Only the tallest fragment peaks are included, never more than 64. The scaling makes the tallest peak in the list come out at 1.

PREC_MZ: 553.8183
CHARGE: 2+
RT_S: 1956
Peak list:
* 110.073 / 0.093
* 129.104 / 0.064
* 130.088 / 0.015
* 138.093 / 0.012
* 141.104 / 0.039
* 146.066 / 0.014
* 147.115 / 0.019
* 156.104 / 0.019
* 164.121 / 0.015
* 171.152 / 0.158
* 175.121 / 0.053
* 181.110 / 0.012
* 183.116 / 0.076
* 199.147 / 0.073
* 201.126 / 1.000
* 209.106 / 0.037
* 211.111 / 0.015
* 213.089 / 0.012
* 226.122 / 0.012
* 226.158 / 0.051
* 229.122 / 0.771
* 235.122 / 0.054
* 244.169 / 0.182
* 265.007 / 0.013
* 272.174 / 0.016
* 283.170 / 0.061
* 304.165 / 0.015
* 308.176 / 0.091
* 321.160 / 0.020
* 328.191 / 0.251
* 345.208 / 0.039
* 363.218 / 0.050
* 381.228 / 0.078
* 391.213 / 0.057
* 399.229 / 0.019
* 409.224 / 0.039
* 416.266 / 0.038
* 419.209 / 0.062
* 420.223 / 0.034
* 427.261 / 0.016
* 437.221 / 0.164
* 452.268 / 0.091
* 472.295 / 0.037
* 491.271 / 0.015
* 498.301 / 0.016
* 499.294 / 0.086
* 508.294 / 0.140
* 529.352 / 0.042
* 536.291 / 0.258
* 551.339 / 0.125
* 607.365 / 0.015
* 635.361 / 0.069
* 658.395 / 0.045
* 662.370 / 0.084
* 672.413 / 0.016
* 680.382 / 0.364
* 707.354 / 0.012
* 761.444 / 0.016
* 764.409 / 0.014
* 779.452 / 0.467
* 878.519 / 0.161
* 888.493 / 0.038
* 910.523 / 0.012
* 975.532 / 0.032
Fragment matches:
147.115,y(1) +K
244.169,y(2) +P
381.228,y(3) +H
452.268,y(4) +A
551.339,y(5) +V
680.382,y(6) +E
779.452,y(7) +V
878.519,y(8) +V
229.122,b(2) +DL
328.191,b(3) +V
427.261,b(4) +V
129.104,y(1)-18
130.088,y(1)-17
226.158,y(2)-18
363.218,y(3)-18
662.370,y(6)-18
761.444,y(7)-18
211.111,b(2)-18
201.126,a(2)
171.152,internal VV-28
181.110,internal AH-28
199.147,internal VV
209.106,internal AH
235.122,internal HP
308.176,internal VAH
399.229,internal VEVA
437.221,internal EVAH
110.073,imm. H
Possible peptides:
1. DLVVEVAHPK 99%
PTMs: none | Monoisotopic mass: 1105.6132 Da | Mass error: +8.0 ppm | Cleavages seen: 8 of 9 | Source protein: Aspartate dehydrogenase domain-containing protein (ASPDH, A6ND91) | Residues: 69-78 | Precursor neutral mass: 1105.622 Da | Order taken from the database: D1-L2

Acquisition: Taxon: Homo sapiens. Peptides were fragmented with HCD.